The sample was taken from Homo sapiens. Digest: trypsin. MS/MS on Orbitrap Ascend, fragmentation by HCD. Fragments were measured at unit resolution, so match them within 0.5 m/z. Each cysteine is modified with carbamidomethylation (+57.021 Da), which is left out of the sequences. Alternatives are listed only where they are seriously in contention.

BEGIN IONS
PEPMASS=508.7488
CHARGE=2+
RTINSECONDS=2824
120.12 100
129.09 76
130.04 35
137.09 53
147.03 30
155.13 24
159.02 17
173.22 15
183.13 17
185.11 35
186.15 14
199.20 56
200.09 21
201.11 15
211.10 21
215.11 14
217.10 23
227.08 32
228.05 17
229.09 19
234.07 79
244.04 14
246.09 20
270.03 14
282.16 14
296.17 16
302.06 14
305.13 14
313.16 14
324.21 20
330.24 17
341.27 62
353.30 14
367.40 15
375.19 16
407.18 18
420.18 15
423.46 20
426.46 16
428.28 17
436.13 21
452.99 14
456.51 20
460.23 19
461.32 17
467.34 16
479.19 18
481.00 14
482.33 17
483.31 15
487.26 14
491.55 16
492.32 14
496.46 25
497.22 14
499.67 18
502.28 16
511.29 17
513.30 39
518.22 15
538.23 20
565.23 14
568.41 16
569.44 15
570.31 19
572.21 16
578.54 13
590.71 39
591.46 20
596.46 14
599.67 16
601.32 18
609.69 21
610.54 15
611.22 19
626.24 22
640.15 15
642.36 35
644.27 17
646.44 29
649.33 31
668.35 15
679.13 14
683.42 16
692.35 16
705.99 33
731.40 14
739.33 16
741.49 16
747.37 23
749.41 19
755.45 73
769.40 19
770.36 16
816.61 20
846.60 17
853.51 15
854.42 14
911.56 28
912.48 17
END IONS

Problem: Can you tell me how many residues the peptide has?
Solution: Length: 8 residues.

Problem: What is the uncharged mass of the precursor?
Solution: 1015.483 Da. Working: subtract the proton mass 1.00728 from the m/z, then multiply by 2.

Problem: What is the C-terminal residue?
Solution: That is lysine (K).

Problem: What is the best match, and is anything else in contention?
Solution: NFLEGDWK[+8.0142]
P(correct): 99%

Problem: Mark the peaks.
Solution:
immonium F: 120.12
a2: 234.07
y6: 755.45
y2: 341.27
y1-H2O: 137.09
y4: 513.30
y5: 642.36
y1: 155.13
y2-NH3: 324.21
b3: 375.19
b4-NH3: 487.26

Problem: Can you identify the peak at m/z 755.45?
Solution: The peak at m/z 755.45 is assigned to y6, which represents the last 6 residues (LEGDWK), charge 1+.

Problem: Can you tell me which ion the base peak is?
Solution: Peak m/z 120.12 -> immonium F: the immonium ion of phenylalanine.

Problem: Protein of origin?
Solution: Endophilin-B2 (SH3GLB2, Q9NR46), residues 146 to 153.

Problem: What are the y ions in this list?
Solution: y1, y2, y4, y5 and y6.